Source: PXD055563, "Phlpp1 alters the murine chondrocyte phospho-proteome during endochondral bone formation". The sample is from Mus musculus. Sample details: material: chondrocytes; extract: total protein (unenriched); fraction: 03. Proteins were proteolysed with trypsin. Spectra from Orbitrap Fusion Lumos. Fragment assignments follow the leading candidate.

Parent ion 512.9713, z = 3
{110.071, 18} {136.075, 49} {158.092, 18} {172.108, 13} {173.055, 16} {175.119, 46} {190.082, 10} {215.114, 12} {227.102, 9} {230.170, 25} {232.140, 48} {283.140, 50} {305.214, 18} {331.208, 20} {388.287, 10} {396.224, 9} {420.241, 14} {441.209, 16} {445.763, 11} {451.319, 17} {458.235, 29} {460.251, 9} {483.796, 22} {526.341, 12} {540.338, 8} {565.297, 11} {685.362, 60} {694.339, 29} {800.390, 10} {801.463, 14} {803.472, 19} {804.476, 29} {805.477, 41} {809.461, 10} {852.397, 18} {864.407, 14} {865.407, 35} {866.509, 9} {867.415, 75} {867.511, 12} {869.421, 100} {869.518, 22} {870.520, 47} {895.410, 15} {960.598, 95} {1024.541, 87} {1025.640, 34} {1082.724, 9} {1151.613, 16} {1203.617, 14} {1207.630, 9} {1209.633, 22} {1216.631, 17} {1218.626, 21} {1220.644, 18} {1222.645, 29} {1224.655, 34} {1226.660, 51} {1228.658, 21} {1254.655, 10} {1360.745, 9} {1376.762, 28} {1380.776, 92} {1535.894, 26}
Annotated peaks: 175.119 = y(1) +R, 232.140 = y(2) +G, 458.235 = y(4) +PE, 685.362 = y(6) +NI, 800.390 = y(7) +D, 483.796 = b(3)++ +(tmtpro)-K(tmtpro)DN, 540.338 = b(4)++ +I, 158.092 = y(1)-NH3, 215.114 = y(2)-NH3, 441.209 = y(4)-NH3, 305.214 = cleaved tag
Top candidate: (tmtpro)-K(tmtpro)DNIPEGR - 99%
Mods: a TMTpro tag on the N-terminus and a TMTpro tag on K1 | Formula: C54[13C]14H115N15[15N]4O20 | Error: +0.3 ppm | Backbone bonds with an ion: 6 of 7 | Neutral mass: 1535.892 Da